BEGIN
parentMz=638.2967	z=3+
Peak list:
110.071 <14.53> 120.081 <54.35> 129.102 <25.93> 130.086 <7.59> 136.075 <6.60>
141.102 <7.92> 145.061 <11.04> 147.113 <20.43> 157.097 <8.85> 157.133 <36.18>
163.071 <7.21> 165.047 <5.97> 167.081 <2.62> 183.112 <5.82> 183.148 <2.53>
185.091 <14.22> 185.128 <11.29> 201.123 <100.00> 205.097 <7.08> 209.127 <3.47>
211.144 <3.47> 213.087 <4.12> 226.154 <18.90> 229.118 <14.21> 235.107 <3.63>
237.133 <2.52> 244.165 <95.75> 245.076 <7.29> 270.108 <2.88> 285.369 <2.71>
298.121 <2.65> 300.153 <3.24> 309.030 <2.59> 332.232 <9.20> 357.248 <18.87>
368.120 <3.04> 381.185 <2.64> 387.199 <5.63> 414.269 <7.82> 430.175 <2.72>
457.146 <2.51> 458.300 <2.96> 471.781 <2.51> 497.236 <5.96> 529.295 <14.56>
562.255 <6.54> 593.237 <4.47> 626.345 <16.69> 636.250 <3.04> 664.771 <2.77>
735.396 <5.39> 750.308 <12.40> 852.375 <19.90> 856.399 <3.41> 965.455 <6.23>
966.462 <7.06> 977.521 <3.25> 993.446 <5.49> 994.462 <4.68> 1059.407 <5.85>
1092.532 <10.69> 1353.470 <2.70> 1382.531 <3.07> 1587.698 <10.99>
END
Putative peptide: DLPSMNYVHDDPDGIPK
How sure: 0.99
Elemental formula: C83H125N21O29S | Precursor error: +0.5 ppm | Share of listed intensity explained: 64% | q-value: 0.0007 | Neutral mass: 1911.868 Da
Fragment assignments:
y1 147.11
y2 244.17
y3 357.25
y4 414.27
y5 529.30
y6 626.35
y8 856.40
y9 993.45
y9++ 497.24
y10 1092.53
y14 1587.70
y15+++ 562.26
b2 229.12
b13++ 750.31
y1-H2O 129.10
y1-NH3 130.09
y2-H2O 226.15
a2 201.12
internal PS-CO 157.10
internal PS-H2O 167.08
internal LP-CO 183.15
internal PS 185.09
internal LP 211.14
internal DP 213.09
internal VH 237.13
internal PDG 270.11
internal HDD 368.12
internal PSMN 430.18
internal PSMNY 593.24
imm H 110.07
imm Y 136.08

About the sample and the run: The sample analysed here came from Saccharomycopsis capsularis. Sample conditions: strain: NRRL Y-17639; genotype: tRNA-Leu(CAG) deletion; material: cells; treatment: sporulation condition; medium: YM agar; time: 24 days at 25 °C. The protein sample was treated with trypsin for digestion. MS instrument: Q Exactive. The peak lists were processed by MaxQuant, which moves fragments of known charge to their 1+ m/z.